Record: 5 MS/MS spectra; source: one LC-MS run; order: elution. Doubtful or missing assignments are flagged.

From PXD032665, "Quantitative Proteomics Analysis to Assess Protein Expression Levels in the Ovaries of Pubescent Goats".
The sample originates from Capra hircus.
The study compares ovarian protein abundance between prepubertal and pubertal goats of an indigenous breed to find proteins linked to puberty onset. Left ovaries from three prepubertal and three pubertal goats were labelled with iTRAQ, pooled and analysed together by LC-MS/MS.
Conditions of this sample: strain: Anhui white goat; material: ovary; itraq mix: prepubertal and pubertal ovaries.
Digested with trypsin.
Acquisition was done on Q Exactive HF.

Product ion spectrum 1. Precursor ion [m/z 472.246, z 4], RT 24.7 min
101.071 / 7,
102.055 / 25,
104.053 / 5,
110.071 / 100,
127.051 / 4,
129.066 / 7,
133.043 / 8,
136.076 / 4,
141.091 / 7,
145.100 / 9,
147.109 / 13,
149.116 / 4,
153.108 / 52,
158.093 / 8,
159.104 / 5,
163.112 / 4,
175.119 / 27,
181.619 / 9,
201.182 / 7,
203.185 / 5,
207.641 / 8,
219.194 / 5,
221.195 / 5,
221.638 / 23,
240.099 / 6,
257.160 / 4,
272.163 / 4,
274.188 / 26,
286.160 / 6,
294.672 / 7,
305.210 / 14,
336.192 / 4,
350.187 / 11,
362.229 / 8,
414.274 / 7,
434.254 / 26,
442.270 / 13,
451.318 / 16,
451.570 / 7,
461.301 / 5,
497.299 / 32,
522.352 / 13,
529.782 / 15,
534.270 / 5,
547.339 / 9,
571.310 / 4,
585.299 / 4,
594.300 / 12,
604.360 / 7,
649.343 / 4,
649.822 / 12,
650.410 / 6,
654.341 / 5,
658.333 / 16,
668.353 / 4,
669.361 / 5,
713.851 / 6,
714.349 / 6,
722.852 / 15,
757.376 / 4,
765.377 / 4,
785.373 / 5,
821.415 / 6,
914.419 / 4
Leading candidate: not identified

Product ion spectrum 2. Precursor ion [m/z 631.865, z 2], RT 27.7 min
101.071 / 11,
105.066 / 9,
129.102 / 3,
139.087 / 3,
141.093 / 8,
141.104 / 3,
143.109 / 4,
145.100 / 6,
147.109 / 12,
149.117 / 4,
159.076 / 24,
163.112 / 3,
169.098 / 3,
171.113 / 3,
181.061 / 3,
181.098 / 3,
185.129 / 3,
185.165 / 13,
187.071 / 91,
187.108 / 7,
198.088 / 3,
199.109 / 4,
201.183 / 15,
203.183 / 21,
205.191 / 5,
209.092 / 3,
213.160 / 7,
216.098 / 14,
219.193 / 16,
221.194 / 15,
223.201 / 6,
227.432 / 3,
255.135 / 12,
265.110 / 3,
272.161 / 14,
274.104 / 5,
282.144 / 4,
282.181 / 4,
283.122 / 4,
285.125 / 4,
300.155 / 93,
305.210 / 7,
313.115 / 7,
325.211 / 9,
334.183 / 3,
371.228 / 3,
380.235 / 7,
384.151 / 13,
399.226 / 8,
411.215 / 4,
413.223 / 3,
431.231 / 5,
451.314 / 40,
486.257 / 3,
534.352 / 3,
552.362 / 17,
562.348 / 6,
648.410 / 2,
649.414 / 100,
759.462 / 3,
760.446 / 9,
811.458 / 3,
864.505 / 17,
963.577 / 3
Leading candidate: DALVSQPTK(+304.21), probability 99%
Intensity explained: 69%
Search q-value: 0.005
Interpreted peaks:
101.071 / 11 = imm. Q,
105.066 / 9 = unassigned,
129.102 / 3 = unassigned,
139.087 / 3 = unassigned,
141.093 / 8 = unassigned,
141.104 / 3 = unassigned,
143.109 / 4 = unassigned,
145.100 / 6 = unassigned,
147.109 / 12 = unassigned,
149.117 / 4 = unassigned,
159.076 / 24 = a2,
163.112 / 3 = unassigned,
169.098 / 3 = VS-H2O internal,
171.113 / 3 = PT-CO internal,
181.061 / 3 = unassigned,
181.098 / 3 = PT-H2O internal,
185.129 / 3 = AL internal,
185.165 / 13 = LV-CO internal,
187.071 / 91 = b2,
187.108 / 7 = VS internal,
198.088 / 3 = SQ-H2O internal,
199.109 / 4 = PT internal,
201.183 / 15 = unassigned,
203.183 / 21 = unassigned,
205.191 / 5 = unassigned,
209.092 / 3 = unassigned,
213.160 / 7 = LV internal,
216.098 / 14 = SQ internal,
219.193 / 16 = unassigned,
221.194 / 15 = unassigned,
223.201 / 6 = unassigned,
227.432 / 3 = unassigned,
255.135 / 12 = unassigned,
265.110 / 3 = unassigned,
272.161 / 14 = a3,
274.104 / 5 = unassigned,
282.144 / 4 = b3-H2O,
282.181 / 4 = unassigned,
283.122 / 4 = unassigned,
285.125 / 4 = unassigned,
300.155 / 93 = b3,
305.210 / 7 = whole tag,
313.115 / 7 = unassigned,
325.211 / 9 = unassigned,
334.183 / 3 = unassigned,
371.228 / 3 = a4,
380.235 / 7 = y4-H2O++,
384.151 / 13 = unassigned,
399.226 / 8 = b4,
411.215 / 4 = unassigned,
413.223 / 3 = unassigned,
431.231 / 5 = unassigned,
451.314 / 40 = y1,
486.257 / 3 = b5,
534.352 / 3 = y2-H2O,
552.362 / 17 = y2,
562.348 / 6 = unassigned,
648.410 / 2 = unassigned,
649.414 / 100 = y3,
759.462 / 3 = y4-H2O,
760.446 / 9 = y4-NH3,
811.458 / 3 = unassigned,
864.505 / 17 = y5,
963.577 / 3 = y6

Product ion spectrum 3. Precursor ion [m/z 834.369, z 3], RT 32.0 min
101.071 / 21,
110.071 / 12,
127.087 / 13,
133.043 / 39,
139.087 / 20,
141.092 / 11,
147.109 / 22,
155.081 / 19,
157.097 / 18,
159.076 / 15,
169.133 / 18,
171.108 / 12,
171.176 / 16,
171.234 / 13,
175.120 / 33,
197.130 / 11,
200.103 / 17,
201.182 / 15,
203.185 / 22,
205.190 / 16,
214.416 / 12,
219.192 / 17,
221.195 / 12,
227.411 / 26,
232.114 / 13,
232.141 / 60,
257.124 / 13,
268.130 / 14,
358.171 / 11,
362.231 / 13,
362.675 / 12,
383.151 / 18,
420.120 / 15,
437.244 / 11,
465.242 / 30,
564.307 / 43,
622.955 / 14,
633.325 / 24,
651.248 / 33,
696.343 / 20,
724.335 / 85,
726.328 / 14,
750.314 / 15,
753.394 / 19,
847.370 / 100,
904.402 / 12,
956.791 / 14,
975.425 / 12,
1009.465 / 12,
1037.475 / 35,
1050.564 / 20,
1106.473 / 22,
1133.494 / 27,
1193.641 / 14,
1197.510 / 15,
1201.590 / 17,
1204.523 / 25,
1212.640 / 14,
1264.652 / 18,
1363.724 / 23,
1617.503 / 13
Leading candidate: (+304.21)-C(+57.02)VC(+57.02)PSEC(+57.02)VASAQPVC(+57.02)GSDGR at M+1, probability 99%
Intensity explained: 51%
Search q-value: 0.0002
From protein: Agrin (AGRN, A0A452DTQ8)
Interpreted peaks:
101.071 / 21 = imm. Q,
110.071 / 12 = unassigned,
127.087 / 13 = unassigned,
133.043 / 39 = imm. C(cam),
139.087 / 20 = unassigned,
141.092 / 11 = unassigned,
147.109 / 22 = unassigned,
155.081 / 19 = unassigned,
157.097 / 18 = unassigned,
159.076 / 15 = AS internal,
169.133 / 18 = unassigned,
171.108 / 12 = unassigned,
171.176 / 16 = unassigned,
171.234 / 13 = unassigned,
175.120 / 33 = y1,
197.130 / 11 = unassigned,
200.103 / 17 = AQ internal,
201.182 / 15 = unassigned,
203.185 / 22 = unassigned,
205.190 / 16 = unassigned,
214.416 / 12 = unassigned,
219.192 / 17 = unassigned,
221.195 / 12 = unassigned,
227.411 / 26 = unassigned,
232.114 / 13 = unassigned,
232.141 / 60 = y2,
257.124 / 13 = unassigned,
268.130 / 14 = unassigned,
358.171 / 11 = ASAQ internal,
362.231 / 13 = unassigned,
362.675 / 12 = unassigned,
383.151 / 18 = unassigned,
420.120 / 15 = unassigned,
437.244 / 11 = a1,
465.242 / 30 = b1,
564.307 / 43 = b2,
622.955 / 14 = unassigned,
633.325 / 24 = unassigned,
651.248 / 33 = y6,
696.343 / 20 = a3,
724.335 / 85 = b3,
726.328 / 14 = unassigned,
750.314 / 15 = y7,
753.394 / 19 = unassigned,
847.370 / 100 = y8,
904.402 / 12 = unassigned,
956.791 / 14 = unassigned,
975.425 / 12 = y9,
1009.465 / 12 = a6,
1037.475 / 35 = b6,
1050.564 / 20 = unassigned,
1106.473 / 22 = unassigned,
1133.494 / 27 = y11,
1193.641 / 14 = unassigned,
1197.510 / 15 = b7,
1201.590 / 17 = unassigned,
1204.523 / 25 = y12,
1212.640 / 14 = unassigned,
1264.652 / 18 = unassigned,
1363.724 / 23 = unassigned,
1617.503 / 13 = unassigned

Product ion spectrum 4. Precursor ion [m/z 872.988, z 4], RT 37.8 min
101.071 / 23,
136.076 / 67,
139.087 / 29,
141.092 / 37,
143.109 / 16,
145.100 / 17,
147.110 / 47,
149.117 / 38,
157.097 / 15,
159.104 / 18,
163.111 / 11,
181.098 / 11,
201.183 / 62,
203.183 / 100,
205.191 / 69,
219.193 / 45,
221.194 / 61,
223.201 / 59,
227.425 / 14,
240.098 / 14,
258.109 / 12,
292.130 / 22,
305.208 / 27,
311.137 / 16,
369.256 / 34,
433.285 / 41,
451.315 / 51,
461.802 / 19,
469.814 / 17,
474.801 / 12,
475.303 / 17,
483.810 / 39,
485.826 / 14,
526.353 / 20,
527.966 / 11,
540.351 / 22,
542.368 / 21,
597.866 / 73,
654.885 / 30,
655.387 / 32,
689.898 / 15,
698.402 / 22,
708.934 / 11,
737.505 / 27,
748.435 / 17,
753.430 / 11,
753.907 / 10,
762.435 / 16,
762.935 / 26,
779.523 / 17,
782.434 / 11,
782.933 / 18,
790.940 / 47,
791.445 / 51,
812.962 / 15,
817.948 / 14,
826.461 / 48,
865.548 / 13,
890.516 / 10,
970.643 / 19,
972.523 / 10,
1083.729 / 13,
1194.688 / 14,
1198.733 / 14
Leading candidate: (+304.21)-K(+304.21)QTIDNSQGAYQEAFDISK(+304.21)K(+304.21) at M+1, probability 80%; alternatively (+304.21)-K(+304.21)QTIDNSQGAYQ(+0.98)EAFDISK(+304.21)K(+304.21), probability 20%
Interpreted peaks, taking the likeliest candidate:
101.071 / 23 = imm. Q,
136.076 / 67 = imm. Y,
139.087 / 29 = unassigned,
141.092 / 37 = unassigned,
143.109 / 16 = unassigned,
145.100 / 17 = unassigned,
147.110 / 47 = unassigned,
149.117 / 38 = unassigned,
157.097 / 15 = unassigned,
159.104 / 18 = unassigned,
163.111 / 11 = unassigned,
181.098 / 11 = unassigned,
201.183 / 62 = unassigned,
203.183 / 100 = unassigned,
205.191 / 69 = unassigned,
219.193 / 45 = unassigned,
221.194 / 61 = unassigned,
223.201 / 59 = unassigned,
227.425 / 14 = unassigned,
240.098 / 14 = unassigned,
258.109 / 12 = unassigned,
292.130 / 22 = GAY internal,
305.208 / 27 = whole tag,
311.137 / 16 = unassigned,
369.256 / 34 = b1++,
433.285 / 41 = b2++,
451.315 / 51 = y1,
461.802 / 19 = unassigned,
469.814 / 17 = unassigned,
474.801 / 12 = b3-H2O++,
475.303 / 17 = b3-H2O++ M+1,
483.810 / 39 = b3++,
485.826 / 14 = y3++,
526.353 / 20 = unassigned,
527.966 / 11 = unassigned,
540.351 / 22 = b4++,
542.368 / 21 = y4++,
597.866 / 73 = b5++,
654.885 / 30 = b6++,
655.387 / 32 = b6++ M+1,
689.898 / 15 = unassigned,
698.402 / 22 = b7++,
708.934 / 11 = y7++,
737.505 / 27 = b1,
748.435 / 17 = unassigned,
753.430 / 11 = b8-H2O++,
753.907 / 10 = unassigned,
762.435 / 16 = b8++,
762.935 / 26 = b8++ M+1,
779.523 / 17 = unassigned,
782.434 / 11 = b9-NH3++,
782.933 / 18 = b9-NH3++ M+1,
790.940 / 47 = b9++,
791.445 / 51 = b9++ M+1,
812.962 / 15 = unassigned,
817.948 / 14 = b10-NH3++,
826.461 / 48 = b10++,
865.548 / 13 = unassigned,
890.516 / 10 = unassigned,
970.643 / 19 = y3,
972.523 / 10 = unassigned,
1083.729 / 13 = y4,
1194.688 / 14 = unassigned,
1198.733 / 14 = unassigned

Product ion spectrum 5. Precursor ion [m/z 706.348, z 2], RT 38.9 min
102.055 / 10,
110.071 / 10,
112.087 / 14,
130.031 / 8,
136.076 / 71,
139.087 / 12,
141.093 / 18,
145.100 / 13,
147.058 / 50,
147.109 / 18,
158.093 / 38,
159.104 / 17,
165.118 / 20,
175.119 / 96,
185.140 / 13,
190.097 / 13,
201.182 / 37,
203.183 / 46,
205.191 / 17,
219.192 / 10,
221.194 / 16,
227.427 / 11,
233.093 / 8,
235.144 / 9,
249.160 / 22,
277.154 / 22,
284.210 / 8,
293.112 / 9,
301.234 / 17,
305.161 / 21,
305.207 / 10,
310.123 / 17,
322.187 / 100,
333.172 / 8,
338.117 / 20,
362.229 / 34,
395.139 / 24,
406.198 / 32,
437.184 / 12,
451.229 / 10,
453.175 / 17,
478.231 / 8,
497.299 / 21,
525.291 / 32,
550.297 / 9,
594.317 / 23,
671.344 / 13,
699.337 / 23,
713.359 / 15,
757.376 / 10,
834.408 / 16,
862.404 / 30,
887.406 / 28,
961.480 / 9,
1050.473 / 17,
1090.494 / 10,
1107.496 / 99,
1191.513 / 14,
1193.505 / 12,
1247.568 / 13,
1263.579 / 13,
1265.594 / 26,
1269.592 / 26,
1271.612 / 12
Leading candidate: (+304.21)-GYC(+71.04)YVEFR, probability 90%
Intensity explained: 43%
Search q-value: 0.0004
From protein: Spliceosome associated factor 3, U4/U6 recycling protein (SART3, A0A452FI92)
Interpreted peaks:
102.055 / 10 = imm. E,
110.071 / 10 = unassigned,
112.087 / 14 = imm. R-NH3,
130.031 / 8 = unassigned,
136.076 / 71 = imm. Y,
139.087 / 12 = unassigned,
141.093 / 18 = unassigned,
145.100 / 13 = unassigned,
147.058 / 50 = unassigned,
147.109 / 18 = unassigned,
158.093 / 38 = y1-NH3,
159.104 / 17 = unassigned,
165.118 / 20 = unassigned,
175.119 / 96 = y1,
185.140 / 13 = unassigned,
190.097 / 13 = unassigned,
201.182 / 37 = unassigned,
203.183 / 46 = unassigned,
205.191 / 17 = unassigned,
219.192 / 10 = unassigned,
221.194 / 16 = unassigned,
227.427 / 11 = unassigned,
233.093 / 8 = unassigned,
235.144 / 9 = unassigned,
249.160 / 22 = unassigned,
277.154 / 22 = unassigned,
284.210 / 8 = unassigned,
293.112 / 9 = unassigned,
301.234 / 17 = unassigned,
305.161 / 21 = y2-NH3,
305.207 / 10 = unassigned,
310.123 / 17 = unassigned,
322.187 / 100 = y2,
333.172 / 8 = unassigned,
338.117 / 20 = unassigned,
362.229 / 34 = b1,
395.139 / 24 = unassigned,
406.198 / 32 = unassigned,
437.184 / 12 = C(+71.04)YV internal,
451.229 / 10 = y3,
453.175 / 17 = unassigned,
478.231 / 8 = unassigned,
497.299 / 21 = a2,
525.291 / 32 = b2,
550.297 / 9 = y4,
594.317 / 23 = unassigned,
671.344 / 13 = a3,
699.337 / 23 = b3,
713.359 / 15 = y5,
757.376 / 10 = unassigned,
834.408 / 16 = a4,
862.404 / 30 = b4,
887.406 / 28 = y6,
961.480 / 9 = b5,
1050.473 / 17 = y7,
1090.494 / 10 = unassigned,
1107.496 / 99 = unassigned,
1191.513 / 14 = unassigned,
1193.505 / 12 = unassigned,
1247.568 / 13 = unassigned,
1263.579 / 13 = unassigned,
1265.594 / 26 = unassigned,
1269.592 / 26 = unassigned,
1271.612 / 12 = unassigned